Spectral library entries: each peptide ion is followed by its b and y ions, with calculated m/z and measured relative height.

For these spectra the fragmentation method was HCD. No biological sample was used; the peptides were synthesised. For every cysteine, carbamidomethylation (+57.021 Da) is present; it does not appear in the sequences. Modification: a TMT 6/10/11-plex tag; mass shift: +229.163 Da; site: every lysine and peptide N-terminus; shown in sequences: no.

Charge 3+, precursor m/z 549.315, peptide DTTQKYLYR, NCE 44
<pre>
1) 175.1190 (int. 1.00) (y1)
2) 338.1823 (int. 0.16) (y2)
3) 345.1971 (int. 0.49) (b1)
4) 446.2448 (int. 0.23) (b2)
5) 451.2664 (int. 0.11) (y3)
6) 516.8081 (int. 0.74) (b5(2+))
7) 547.2925 (int. 0.24) (b3)
8) 550.3267 (int. 0.03) (y6(2+))
9) 598.3398 (int. 0.23) (b6(2+))
10) 600.8505 (int. 0.02) (y7(2+))
11) 614.3297 (int. 0.12) (y4)
12) 651.3744 (int. 0.11) (y8(2+))
13) 654.8818 (int. 0.05) (b7(2+))
14) 675.3511 (int. 0.18) (b4)
15) 1099.6461 (int. 0.02) (y6)
</pre>

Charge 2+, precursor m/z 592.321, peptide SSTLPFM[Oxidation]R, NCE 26
<pre>
1) 175.1190 (int. 0.47) (y1)
2) 317.2022 (int. 0.18) (b1)
3) 404.2343 (int. 0.09) (b2)
4) 505.2820 (int. 0.18) (b3)
5) 566.2755 (int. 0.19) (y4)
6) 618.3660 (int. 1.00) (b4)
7) 679.3596 (int. 0.06) (y5)
8) 715.4188 (int. 0.03) (b5)
9) 780.4073 (int. 0.03) (y6)
10) 862.4872 (int. 0.28) (b6)
11) 867.4393 (int. 0.12) (y7)
12) 1009.5226 (int. 0.25) (b7)
</pre>

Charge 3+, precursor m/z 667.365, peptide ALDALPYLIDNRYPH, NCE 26
<pre>
1) 156.0768 (int. 0.08) (y1)
2) 253.1295 (int. 0.28) (y2)
3) 343.6721 (int. 0.27) (y5(2+))
4) 401.1855 (int. 0.02) (y6(2+))
5) 414.2914 (int. 0.01) (b2)
6) 416.1928 (int. 0.03) (y3)
7) 457.7276 (int. 0.13) (y7(2+))
8) 514.2696 (int. 0.13) (y8(2+))
9) 529.3184 (int. 0.12) (b3)
10) 572.2939 (int. 0.02) (y4)
11) 595.8013 (int. 0.01) (y9(2+))
12) 600.3555 (int. 0.40) (b4)
13) 644.3276 (int. 0.77) (y10(2+))
14) 686.3369 (int. 0.14) (y5)
15) 700.8697 (int. 0.02) (y11(2+))
16) 713.4395 (int. 1.00) (b5)
17) 736.3882 (int. 0.04) (y12(2+))
18) 792.9510 (int. 0.12) (b12(2+))
19) 801.3638 (int. 0.28) (y6)
20) 874.4827 (int. 0.37) (b13(2+))
21) 914.4479 (int. 0.28) (y7)
22) 923.0090 (int. 0.04) (b14(2+))
23) 973.5556 (int. 0.17) (b7)
24) 1027.5320 (int. 0.11) (y8)
25) 1086.6396 (int. 0.06) (b8)
26) 1190.5953 (int. 0.06) (y9)
27) 1287.6481 (int. 0.08) (y10)
28) 1314.7506 (int. 0.04) (b10)
</pre>

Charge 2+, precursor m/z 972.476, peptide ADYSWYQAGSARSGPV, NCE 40
<pre>
1) 215.1390 (int. 0.33) (y2)
2) 272.1605 (int. 0.08) (y3)
3) 301.2073 (int. 0.23) (b1)
4) 416.2343 (int. 1.00) (b2)
5) 515.2936 (int. 0.06) (y5)
6) 579.2976 (int. 0.24) (b3)
7) 586.3307 (int. 0.05) (y6)
8) 666.3297 (int. 0.43) (b4)
9) 730.3842 (int. 0.04) (y8)
10) 793.3835 (int. 0.07) (b12(2+))
11) 801.4213 (int. 0.12) (y9)
12) 852.4089 (int. 0.28) (b5)
13) 929.4799 (int. 0.12) (y10)
14) 1015.4723 (int. 0.14) (b6)
15) 1092.5432 (int. 0.16) (y11)
16) 1143.5309 (int. 0.10) (b7)
17) 1278.6226 (int. 0.10) (y12)
18) 1365.6545 (int. 0.10) (y13)
19) 1429.6586 (int. 0.04) (b11)
20) 1528.7179 (int. 0.18) (y14)
</pre>

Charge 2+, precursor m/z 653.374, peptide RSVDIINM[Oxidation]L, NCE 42
<pre>
1) 132.1019 (int. 0.01) (y1)
2) 279.1373 (int. 0.04) (y2)
3) 344.2030 (int. 1.00) (b4(2+))
4) 386.2713 (int. 0.03) (b1)
5) 400.7450 (int. 0.15) (b5(2+))
6) 457.2870 (int. 0.10) (b6(2+))
7) 514.3085 (int. 0.19) (b7(2+))
8) 572.3718 (int. 0.01) (b3)
9) 687.3987 (int. 0.26) (b4)
10) 800.4828 (int. 0.08) (b5)
11) 913.5668 (int. 0.02) (b6)
12) 1027.6097 (int. 0.03) (b7)
</pre>

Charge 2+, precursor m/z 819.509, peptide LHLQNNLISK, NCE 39
<pre>
1) 343.2543 (int. 0.85) (b1)
2) 376.2757 (int. 0.46) (y1)
3) 463.3078 (int. 0.66) (y2)
4) 475.2745 (int. 0.11) (b6(2+))
5) 480.3132 (int. 1.00) (b2)
6) 576.3918 (int. 0.38) (y3)
7) 593.3973 (int. 0.43) (b3)
8) 648.3853 (int. 0.17) (y9(2+))
9) 689.4759 (int. 0.16) (y4)
10) 721.4558 (int. 0.23) (b4)
11) 803.5188 (int. 0.20) (y5)
12) 835.4988 (int. 0.17) (b5)
13) 917.5618 (int. 0.28) (y6)
14) 949.5417 (int. 0.27) (b6)
15) 1045.6204 (int. 0.39) (y7)
16) 1062.6257 (int. 0.25) (b7)
17) 1158.7043 (int. 0.24) (y8)
18) 1175.7098 (int. 0.14) (b8)
19) 1295.7633 (int. 0.14) (y9)
</pre>

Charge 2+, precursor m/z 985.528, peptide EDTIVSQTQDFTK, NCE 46
<pre>
1) 359.2128 (int. 0.21) (b1)
2) 376.2757 (int. 0.16) (y1)
3) 474.2397 (int. 1.00) (b2)
4) 477.3234 (int. 0.10) (y2)
5) 575.2874 (int. 0.63) (b3)
6) 624.3918 (int. 0.11) (y3)
7) 688.3715 (int. 0.27) (b4)
8) 739.4188 (int. 0.03) (y4)
9) 787.4399 (int. 0.09) (b5)
10) 874.4719 (int. 0.03) (b6)
11) 968.5250 (int. 0.01) (y6)
12) 1002.5305 (int. 0.01) (b7)
</pre>

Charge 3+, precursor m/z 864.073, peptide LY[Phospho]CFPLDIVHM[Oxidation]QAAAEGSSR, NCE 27
<pre>
1) 175.1190 (int. 0.10) (y1)
2) 343.2543 (int. 0.10) (b1)
3) 406.2045 (int. 0.26) (y4)
4) 535.2471 (int. 0.11) (y5)
5) 580.7593 (int. 1.00) (y11(2+))
6) 606.2842 (int. 0.30) (y6)
7) 630.2935 (int. 0.31) (y12(2+))
8) 677.3213 (int. 0.31) (y7)
9) 686.8355 (int. 0.43) (y13(2+))
10) 744.3490 (int. 0.13) (y14(2+))
11) 748.3584 (int. 0.33) (y8)
12) 784.3827 (int. 0.52) (b10(2+))
13) 849.4174 (int. 0.16) (y16(2+))
14) 857.9004 (int. 0.21) (b11(2+))
15) 876.4170 (int. 0.48) (y9)
16) 893.3830 (int. 0.55) (b4)
17) 921.9297 (int. 0.13) (b12(2+))
18) 922.9516 (int. 0.15) (y17(2+))
19) 957.4482 (int. 0.17) (b13(2+))
20) 1023.4524 (int. 0.47) (y10)
21) 1160.5114 (int. 0.33) (y11)
22) 1218.5468 (int. 0.64) (b7)
23) 1430.6992 (int. 0.36) (b9)
</pre>

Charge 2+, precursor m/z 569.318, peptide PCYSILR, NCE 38
<pre>
1) 175.1190 (int. 1.00) (y1)
2) 288.2030 (int. 0.06) (y2)
3) 401.2871 (int. 0.04) (y3)
4) 487.2536 (int. 0.15) (b2)
5) 488.3191 (int. 0.05) (y4)
6) 650.3170 (int. 0.15) (b3)
7) 737.3490 (int. 0.56) (b4)
8) 811.4131 (int. 0.07) (y6)
9) 850.4330 (int. 0.39) (b5)
10) 963.5171 (int. 0.18) (b6)
</pre>